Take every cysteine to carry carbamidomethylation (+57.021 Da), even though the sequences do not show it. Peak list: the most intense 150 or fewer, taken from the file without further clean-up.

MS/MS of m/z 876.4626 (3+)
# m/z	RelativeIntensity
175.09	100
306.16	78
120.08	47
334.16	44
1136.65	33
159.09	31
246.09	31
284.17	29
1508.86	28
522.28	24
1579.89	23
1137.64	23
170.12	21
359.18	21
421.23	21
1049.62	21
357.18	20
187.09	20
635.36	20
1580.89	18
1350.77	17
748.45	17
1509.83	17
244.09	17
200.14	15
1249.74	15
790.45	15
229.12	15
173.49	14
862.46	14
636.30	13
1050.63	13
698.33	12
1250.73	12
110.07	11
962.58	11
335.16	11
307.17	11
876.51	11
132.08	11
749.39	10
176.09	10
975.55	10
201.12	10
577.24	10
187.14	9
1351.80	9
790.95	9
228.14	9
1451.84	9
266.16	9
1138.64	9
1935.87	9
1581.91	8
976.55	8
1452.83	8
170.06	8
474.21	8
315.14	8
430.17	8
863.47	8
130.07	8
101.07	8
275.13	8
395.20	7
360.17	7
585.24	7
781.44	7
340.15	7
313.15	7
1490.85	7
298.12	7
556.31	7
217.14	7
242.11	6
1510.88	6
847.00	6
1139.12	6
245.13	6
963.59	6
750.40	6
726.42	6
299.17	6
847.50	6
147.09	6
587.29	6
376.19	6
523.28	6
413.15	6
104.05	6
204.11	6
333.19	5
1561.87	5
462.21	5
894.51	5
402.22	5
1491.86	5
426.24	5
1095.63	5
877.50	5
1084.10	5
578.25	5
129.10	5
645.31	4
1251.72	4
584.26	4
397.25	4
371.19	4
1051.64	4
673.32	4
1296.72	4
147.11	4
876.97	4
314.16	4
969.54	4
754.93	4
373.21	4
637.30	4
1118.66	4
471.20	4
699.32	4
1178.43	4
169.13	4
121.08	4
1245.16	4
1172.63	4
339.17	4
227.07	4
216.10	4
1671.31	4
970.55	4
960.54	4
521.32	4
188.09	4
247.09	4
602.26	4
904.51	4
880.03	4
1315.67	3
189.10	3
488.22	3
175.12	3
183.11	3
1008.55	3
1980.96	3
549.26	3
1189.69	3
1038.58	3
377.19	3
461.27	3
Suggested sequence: FWQDLMNIAGTTLSSK[+86.0368]LLTHHK (confidence 90%)
Calculated monoisotopic mass: 2626.3577 Da
Intensity explained: 58%
Backbone bonds with an ion: 19 of 21
Source protein: T-complex protein 1 subunit beta (Cct2, P80314)
Position in protein: 155-176
Organism: Mus musculus
Neutral mass: 2626.366 Da
Peak identities: imm. Q 101.07, imm. M 104.05, imm. H 110.07, imm. F 120.08, imm. F M+1 121.08, y1-H2O+ 129.10, y1+ 147.11, imm. W 159.09, int. LS-H2O 183.11, int. NI-CO 200.14, int. LS 201.12, int. QD-CO 216.10, int. LM-CO 217.14, int. NI 228.14, int. DL 229.12, int. QD 244.09, int. LM 245.13, int. MN 246.09, int. MN M+1 247.09, y2-H2O+ 266.16, int. HH 275.13, y2+ 284.17, int. NIA 299.17, a2+ 306.16, a2+ M+1 307.17, int. WQ 315.14, b2+ 334.16, b2+ M+1 335.16, int. QDL 357.18, int. LMN 359.18, y3+ 421.23, int. WQD 430.17, b3+ 462.21, int. DLMN 474.21, int. QDLM 488.22, y4+ 522.28, y4+ M+1 523.28, b4+ 577.24, b4+ M+1 578.25, y5+ 635.36, y12++ 726.42, y6+ 748.45, y13++ 754.93, y14-H2O++ 781.44, y14++ 790.45, y14++ M+1 790.95, y15++ 847.00, y15++ M+1 847.50, y17-H2O++ 960.54, y7+ 962.58, y7+ M+1 963.59, y17++ 969.54, y8+ 1049.62, y8+ M+1 1050.63, y9-H2O+ 1118.66, y9+ 1136.65, y20-NH3++ 1139.12, b20++ 1172.63, y10+ 1249.74, y10+ M+1 1250.73, y11+ 1350.77, y12+ 1451.84, y13-H2O+ 1490.85, y13+ 1508.86, y14-H2O+ 1561.87, y14+ 1579.89, y14+ M+1 1580.89

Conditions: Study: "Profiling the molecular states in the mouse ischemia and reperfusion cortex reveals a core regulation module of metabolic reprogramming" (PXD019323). This sample is of Mus musculus origin. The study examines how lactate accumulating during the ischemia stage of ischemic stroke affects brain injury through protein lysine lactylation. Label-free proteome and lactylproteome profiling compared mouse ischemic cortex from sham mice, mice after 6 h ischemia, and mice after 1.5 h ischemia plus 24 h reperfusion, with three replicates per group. Protease for the digest: trypsin. Fragmentation: HCD; instrument: Q Exactive Plus.